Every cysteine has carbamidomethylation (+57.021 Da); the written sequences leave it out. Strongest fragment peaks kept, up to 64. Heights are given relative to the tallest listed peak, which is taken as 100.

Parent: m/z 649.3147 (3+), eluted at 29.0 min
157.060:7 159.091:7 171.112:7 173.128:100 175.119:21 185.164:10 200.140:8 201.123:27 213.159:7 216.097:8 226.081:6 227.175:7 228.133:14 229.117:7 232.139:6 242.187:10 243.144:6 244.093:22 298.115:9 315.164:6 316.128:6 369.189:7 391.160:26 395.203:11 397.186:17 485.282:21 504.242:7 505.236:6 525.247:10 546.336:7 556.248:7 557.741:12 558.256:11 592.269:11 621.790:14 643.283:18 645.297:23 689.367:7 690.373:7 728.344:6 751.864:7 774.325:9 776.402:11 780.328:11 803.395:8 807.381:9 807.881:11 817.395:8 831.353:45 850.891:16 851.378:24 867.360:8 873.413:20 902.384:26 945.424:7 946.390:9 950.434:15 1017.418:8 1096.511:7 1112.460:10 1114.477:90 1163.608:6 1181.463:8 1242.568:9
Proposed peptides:
  SINEFLKPADGESYYGR [confident]
Precursor error: +0.3 ppm
Matched intensity: 58%
Bond coverage: 12 of 16
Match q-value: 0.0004
Source protein: Plasminogen activator inhibitor 1 RNA-binding protein-like isoform X1 (LOC104222626, A0A1U7W0P3)
Residues: 302-318
Measured neutral mass: 1944.922 Da
Marked peaks:
a2	173.13
y1	175.12
IN-CO internal	200.14
b2	201.12
NE-CO internal	216.10
NE-H2O internal	226.08
IN internal	228.13
y2	232.14
LK internal	242.19
NE internal	244.09
b3	315.16
NEF internal	391.16
y3	395.20
INEF internal	504.24
y10²⁺	557.74
y11²⁺	621.79
y5	645.30
y13²⁺	751.86
y14-H2O²⁺	807.38
y14-NH3²⁺	807.88
y7	831.35
y15²⁺	873.41
y8	946.39
y9	1017.42
y10	1114.48
y11	1242.57

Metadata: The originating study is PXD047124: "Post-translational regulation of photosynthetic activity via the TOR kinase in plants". Origin (species): Nicotiana benthamiana. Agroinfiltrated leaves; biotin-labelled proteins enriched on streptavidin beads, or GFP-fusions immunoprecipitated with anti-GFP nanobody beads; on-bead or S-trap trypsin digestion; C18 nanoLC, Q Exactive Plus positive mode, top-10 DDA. Sample details: material: leaf; treatment: AZD-8055 (TOR inhibitor); dose: 10 µM. Proteins were subjected to digestion with trypsin. Fragment ions were generated by HCD.